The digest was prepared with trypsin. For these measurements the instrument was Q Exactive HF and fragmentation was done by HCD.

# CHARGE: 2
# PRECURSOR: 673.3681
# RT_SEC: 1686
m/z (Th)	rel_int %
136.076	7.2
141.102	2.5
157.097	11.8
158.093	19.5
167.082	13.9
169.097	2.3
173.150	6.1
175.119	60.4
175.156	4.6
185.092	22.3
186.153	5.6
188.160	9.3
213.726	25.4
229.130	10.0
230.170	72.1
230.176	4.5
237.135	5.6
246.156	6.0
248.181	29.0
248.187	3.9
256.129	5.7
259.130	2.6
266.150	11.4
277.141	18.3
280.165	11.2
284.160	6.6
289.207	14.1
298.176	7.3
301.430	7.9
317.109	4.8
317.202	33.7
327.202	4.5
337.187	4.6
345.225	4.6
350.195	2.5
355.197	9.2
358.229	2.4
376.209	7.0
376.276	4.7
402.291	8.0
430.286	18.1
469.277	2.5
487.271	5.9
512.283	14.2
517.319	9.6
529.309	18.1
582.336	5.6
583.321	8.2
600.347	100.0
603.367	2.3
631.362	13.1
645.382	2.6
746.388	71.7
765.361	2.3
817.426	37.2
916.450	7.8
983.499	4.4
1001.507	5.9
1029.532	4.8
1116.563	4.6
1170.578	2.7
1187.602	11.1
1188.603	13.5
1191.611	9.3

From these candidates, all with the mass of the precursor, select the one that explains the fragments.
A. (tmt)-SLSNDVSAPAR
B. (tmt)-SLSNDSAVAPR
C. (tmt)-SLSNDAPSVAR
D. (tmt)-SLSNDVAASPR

Selected: C, (tmt)-SLSNDAPSVAR.

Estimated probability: 99%
Fragment annotation: 141.102 -> AP-CO internal | 157.097 -> PS-CO internal | 158.093 -> y1-NH3 | 167.082 -> PS-H2O internal | 169.097 -> AP internal | 175.119 -> y1 | 185.092 -> PS internal | 229.130 -> y2-NH3 | 230.170 -> cleaved tag | 246.156 -> y2 | 256.129 -> APS internal | 266.150 -> PSV-H2O internal | 284.160 -> PSV internal | 289.207 -> a1 | 317.109 -> SND internal | 317.202 -> b1 | 345.225 -> y3 | 355.197 -> APSV internal | 402.291 -> a2 | 430.286 -> b2 | 512.283 -> y5-NH3 | 517.319 -> b3 | 529.309 -> y5 | 582.336 -> y6-H2O | 583.321 -> y6-NH3 | 600.347 -> y6 | 603.367 -> a4 | 631.362 -> b4 | 746.388 -> b5 | 817.426 -> b6 | 916.450 -> y9 | 983.499 -> b8-H2O | 1001.507 -> b8 | 1029.532 -> y10